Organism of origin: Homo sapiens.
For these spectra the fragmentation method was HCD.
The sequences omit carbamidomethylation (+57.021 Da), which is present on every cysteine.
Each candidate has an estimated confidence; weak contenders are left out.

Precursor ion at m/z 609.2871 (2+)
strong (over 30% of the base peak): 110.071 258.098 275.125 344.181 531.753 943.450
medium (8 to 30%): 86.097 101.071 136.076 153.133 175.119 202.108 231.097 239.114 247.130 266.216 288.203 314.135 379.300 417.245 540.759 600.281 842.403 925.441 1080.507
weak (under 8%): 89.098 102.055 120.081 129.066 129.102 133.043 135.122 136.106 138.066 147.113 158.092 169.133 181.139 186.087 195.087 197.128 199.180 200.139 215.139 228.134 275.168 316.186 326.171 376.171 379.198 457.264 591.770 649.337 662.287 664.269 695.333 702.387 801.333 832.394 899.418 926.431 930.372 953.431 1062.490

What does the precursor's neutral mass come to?
That works out to 1216.560 Da: (m/z − 1.00728) × 2.

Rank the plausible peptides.
1. HHTFYN(+0.98)ELR (confidence 0.99)

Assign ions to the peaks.
86.097 immonium L/I, 102.055 immonium E, 110.071 immonium H, 120.081 immonium F, 136.076 immonium Y, 158.092 y1-NH3, 175.119 y1, 239.114 internal HT, 247.130 a2, 275.125 b2, 288.203 y2, 376.171 b3, 417.245 y3, 531.753 y8-H2O++, 540.759 y8++, 600.281 precursor-H2O++, 695.333 y5, 801.333 b6, 842.403 y6, 925.441 y7-H2O, 926.431 y7-NH3, 930.372 b7, 943.450 y7, 1062.490 y8-H2O, 1080.507 y8